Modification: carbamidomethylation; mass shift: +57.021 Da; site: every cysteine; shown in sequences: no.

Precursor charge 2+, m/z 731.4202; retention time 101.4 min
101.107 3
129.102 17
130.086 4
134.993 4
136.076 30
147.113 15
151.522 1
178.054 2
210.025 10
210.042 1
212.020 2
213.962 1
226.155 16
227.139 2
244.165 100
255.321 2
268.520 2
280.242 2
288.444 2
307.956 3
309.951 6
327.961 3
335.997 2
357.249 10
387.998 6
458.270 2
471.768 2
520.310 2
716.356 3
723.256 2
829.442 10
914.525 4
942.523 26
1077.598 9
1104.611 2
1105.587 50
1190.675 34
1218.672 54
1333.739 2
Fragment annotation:
147.11  y1 +K
244.17  y2 +P
357.25  y3 +L
520.31  y4 +Y
458.27  b4
716.36  b6 +EE
829.44  b7 +L
942.52  b8 +L
471.77  b8^2+
1105.59  b9 +Y
1218.67  b10 +L
129.10  y1-18
130.09  y1-17
226.16  y2-18
227.14  y2-17
914.53  a8
1077.60  a9
1190.68  a10
101.11  immonium K
136.08  immonium Y
Peptide candidates:
* SLTREELLYLPK 99%
Modified residues: none
Chemical formula: C67H112N16O20
Calculated mass: 1460.8239 Da
Error: +1.3 ppm
Precursor neutral mass: 1460.826 Da
Residues whose order the peaks leave open: S1-R4

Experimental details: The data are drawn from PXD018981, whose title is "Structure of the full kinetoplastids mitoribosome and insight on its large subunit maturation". Species listed for the study: Leishmania tarentolae and Trypanosoma cruzi cruzi. Enzyme used for proteolysis: trypsin. Tandem mass spectra were obtained on Q Exactive.